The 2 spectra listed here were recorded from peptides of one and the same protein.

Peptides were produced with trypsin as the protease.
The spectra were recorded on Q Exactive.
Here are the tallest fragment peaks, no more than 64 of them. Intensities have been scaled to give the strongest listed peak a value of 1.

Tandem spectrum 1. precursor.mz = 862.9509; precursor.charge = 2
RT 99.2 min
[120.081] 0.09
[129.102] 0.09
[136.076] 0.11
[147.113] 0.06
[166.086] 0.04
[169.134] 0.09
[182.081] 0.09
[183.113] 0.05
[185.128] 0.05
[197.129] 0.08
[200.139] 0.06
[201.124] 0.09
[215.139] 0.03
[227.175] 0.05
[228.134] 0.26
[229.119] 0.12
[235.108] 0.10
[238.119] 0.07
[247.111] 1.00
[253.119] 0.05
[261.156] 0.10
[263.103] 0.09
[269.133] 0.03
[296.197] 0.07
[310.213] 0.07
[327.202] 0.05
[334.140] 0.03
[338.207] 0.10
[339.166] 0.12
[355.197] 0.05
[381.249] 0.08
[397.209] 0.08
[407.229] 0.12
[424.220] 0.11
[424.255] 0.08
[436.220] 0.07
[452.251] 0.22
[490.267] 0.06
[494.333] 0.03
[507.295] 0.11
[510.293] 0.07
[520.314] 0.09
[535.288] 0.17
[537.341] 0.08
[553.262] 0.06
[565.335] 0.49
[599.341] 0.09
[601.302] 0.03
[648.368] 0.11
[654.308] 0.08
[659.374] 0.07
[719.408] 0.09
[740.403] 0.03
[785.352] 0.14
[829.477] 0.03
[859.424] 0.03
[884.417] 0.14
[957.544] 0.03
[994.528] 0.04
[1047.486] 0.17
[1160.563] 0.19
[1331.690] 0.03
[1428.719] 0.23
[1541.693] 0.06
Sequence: (pyro)-QLLNILYVMTEYNK
Assignment confidence: near certain, 99%
Fragment ions:
[120.081] 0.09 ?
[129.102] 0.09 y1-H2O
[136.076] 0.11 Imm-Y
[147.113] 0.06 y1
[166.086] 0.04 ?
[169.134] 0.09 ?
[182.081] 0.09 ?
[183.113] 0.05 ?
[185.128] 0.05 ?
[197.129] 0.08 a2
[200.139] 0.06 ?
[201.124] 0.09 ?
[215.139] 0.03 ?
[227.175] 0.05 ?
[228.134] 0.26 ?
[229.119] 0.12 ?
[235.108] 0.10 ?
[238.119] 0.07 ?
[247.111] 1.00 ?
[253.119] 0.05 ?
[261.156] 0.10 y2
[263.103] 0.09 ?
[269.133] 0.03 ?
[296.197] 0.07 ?
[310.213] 0.07 a3
[327.202] 0.05 ?
[334.140] 0.03 ?
[338.207] 0.10 b3
[339.166] 0.12 ?
[355.197] 0.05 ?
[381.249] 0.08 ?
[397.209] 0.08 ?
[407.229] 0.12 ?
[424.220] 0.11 y3
[424.255] 0.08 a4
[436.220] 0.07 ?
[452.251] 0.22 b4
[490.267] 0.06 ?
[494.333] 0.03 ?
[507.295] 0.11 ?
[510.293] 0.07 ?
[520.314] 0.09 ?
[535.288] 0.17 ?
[537.341] 0.08 a5
[553.262] 0.06 y4
[565.335] 0.49 b5
[599.341] 0.09 ?
[601.302] 0.03 ?
[648.368] 0.11 ?
[654.308] 0.08 y5
[659.374] 0.07 ?
[719.408] 0.09 ?
[740.403] 0.03 ?
[785.352] 0.14 y6
[829.477] 0.03 ?
[859.424] 0.03 ?
[884.417] 0.14 y7
[957.544] 0.03 ?
[994.528] 0.04 ?
[1047.486] 0.17 y8
[1160.563] 0.19 y9
[1331.690] 0.03 ?
[1428.719] 0.23 ?
[1541.693] 0.06 ?

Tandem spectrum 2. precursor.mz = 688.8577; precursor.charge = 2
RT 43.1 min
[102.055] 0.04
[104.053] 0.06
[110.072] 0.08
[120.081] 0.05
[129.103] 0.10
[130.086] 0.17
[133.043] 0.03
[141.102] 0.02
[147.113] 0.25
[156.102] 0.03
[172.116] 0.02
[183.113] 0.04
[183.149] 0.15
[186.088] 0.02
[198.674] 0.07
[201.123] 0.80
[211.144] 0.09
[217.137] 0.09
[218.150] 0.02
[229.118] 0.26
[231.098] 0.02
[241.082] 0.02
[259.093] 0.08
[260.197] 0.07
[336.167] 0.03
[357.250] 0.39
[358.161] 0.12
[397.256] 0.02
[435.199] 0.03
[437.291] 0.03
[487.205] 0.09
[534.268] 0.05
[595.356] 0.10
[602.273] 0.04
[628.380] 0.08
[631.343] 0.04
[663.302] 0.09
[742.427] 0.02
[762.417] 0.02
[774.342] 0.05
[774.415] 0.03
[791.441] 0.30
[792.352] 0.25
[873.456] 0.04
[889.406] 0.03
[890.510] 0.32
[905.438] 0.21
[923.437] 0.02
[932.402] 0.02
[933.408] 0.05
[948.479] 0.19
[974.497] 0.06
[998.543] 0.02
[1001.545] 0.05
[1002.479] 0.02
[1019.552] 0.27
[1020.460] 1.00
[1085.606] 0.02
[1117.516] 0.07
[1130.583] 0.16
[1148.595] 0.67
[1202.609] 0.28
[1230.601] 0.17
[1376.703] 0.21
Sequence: DIEEVYRDPIK
Assignment confidence: near certain, 99%
Fragment ions:
[102.055] 0.04 Imm-E
[104.053] 0.06 ?
[110.072] 0.08 ?
[120.081] 0.05 ?
[129.103] 0.10 y1-H2O
[130.086] 0.17 y1-NH3
[133.043] 0.03 ?
[141.102] 0.02 ?
[147.113] 0.25 y1
[156.102] 0.03 ?
[172.116] 0.02 ?
[183.113] 0.04 ?
[183.149] 0.15 internal PI-CO
[186.088] 0.02 ?
[198.674] 0.07 ?
[201.123] 0.80 a2
[211.144] 0.09 internal PI
[217.137] 0.09 ?
[218.150] 0.02 ?
[229.118] 0.26 b2
[231.098] 0.02 internal EE-CO
[241.082] 0.02 internal EE-H2O
[259.093] 0.08 internal EE
[260.197] 0.07 y2
[336.167] 0.03 ?
[357.250] 0.39 y3
[358.161] 0.12 b3
[397.256] 0.02 ?
[435.199] 0.03 internal YRD
[437.291] 0.03 ?
[487.205] 0.09 b4
[534.268] 0.05 internal VYRD
[595.356] 0.10 ?
[602.273] 0.04 ?
[628.380] 0.08 y5
[631.343] 0.04 y10(2+)
[663.302] 0.09 ?
[742.427] 0.02 ?
[762.417] 0.02 ?
[774.342] 0.05 ?
[774.415] 0.03 y6-NH3
[791.441] 0.30 y6
[792.352] 0.25 ?
[873.456] 0.04 ?
[889.406] 0.03 ?
[890.510] 0.32 y7
[905.438] 0.21 b7
[923.437] 0.02 ?
[932.402] 0.02 ?
[933.408] 0.05 ?
[948.479] 0.19 ?
[974.497] 0.06 ?
[998.543] 0.02 ?
[1001.545] 0.05 y8-H2O
[1002.479] 0.02 ?
[1019.552] 0.27 y8
[1020.460] 1.00 b8
[1085.606] 0.02 ?
[1117.516] 0.07 b9
[1130.583] 0.16 y9-H2O
[1148.595] 0.67 y9
[1202.609] 0.28 a10
[1230.601] 0.17 b10
[1376.703] 0.21 precursor
Probable co-eluting peptide: IRDC(cam)GIC(cam)GMGGAAFPTHIK, charge 3, m/z 687.67; its peaks: 397.256 -> y3, 595.356 -> y5, 602.273 -> b5, 742.427 -> y6, 932.402 -> b8, 998.543 -> y10

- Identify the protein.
  Alpha-1,4 glucan phosphorylase (glgP, A0A0B7H314, Treponema phagedenis).

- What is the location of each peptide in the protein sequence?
  QLLNILYVMTEYNK (553-566), DIEEVYRDPIK (770-780).

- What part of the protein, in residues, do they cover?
  25/817 residues (3%).